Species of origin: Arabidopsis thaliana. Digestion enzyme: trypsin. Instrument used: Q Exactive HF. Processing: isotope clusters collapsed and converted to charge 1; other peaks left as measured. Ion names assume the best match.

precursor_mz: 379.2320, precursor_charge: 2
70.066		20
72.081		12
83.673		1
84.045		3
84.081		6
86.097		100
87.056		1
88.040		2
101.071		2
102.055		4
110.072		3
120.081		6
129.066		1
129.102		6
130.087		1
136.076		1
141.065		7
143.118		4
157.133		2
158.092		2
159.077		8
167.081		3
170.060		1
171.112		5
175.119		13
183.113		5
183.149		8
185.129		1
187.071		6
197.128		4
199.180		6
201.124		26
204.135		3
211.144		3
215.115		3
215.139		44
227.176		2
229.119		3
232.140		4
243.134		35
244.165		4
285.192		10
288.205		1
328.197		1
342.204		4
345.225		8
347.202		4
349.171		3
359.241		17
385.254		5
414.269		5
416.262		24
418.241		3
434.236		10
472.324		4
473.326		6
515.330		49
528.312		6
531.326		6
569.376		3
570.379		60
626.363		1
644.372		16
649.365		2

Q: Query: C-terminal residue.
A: Arginine (R)

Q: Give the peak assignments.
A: imm(V) at 72.081, imm(E-H2O) at 84.045, imm(L/I) at 86.097, imm(E) at 102.055, int(VA-CO) at 143.118, int(AL-CO) at 157.133, y1-NH3 at 158.092, int(VA) at 171.112, y1 at 175.119, int(AL) at 185.129, int(EV-CO) at 201.124, y2-NH3 at 215.115, a2 at 215.139, int(EV) at 229.119, y2 at 232.140, b2 at 243.134, y3-NH3 at 328.197, b3 at 342.204, y3 at 345.225, y4 at 416.262, y5 at 515.330, y6-H2O at 626.363, y6 at 644.372

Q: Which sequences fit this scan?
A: LEVALGR, 99%

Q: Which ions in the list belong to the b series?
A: b2 and b3.

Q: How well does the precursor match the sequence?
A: Theory gives m/z 379.2320; the error is then +0.1 ppm.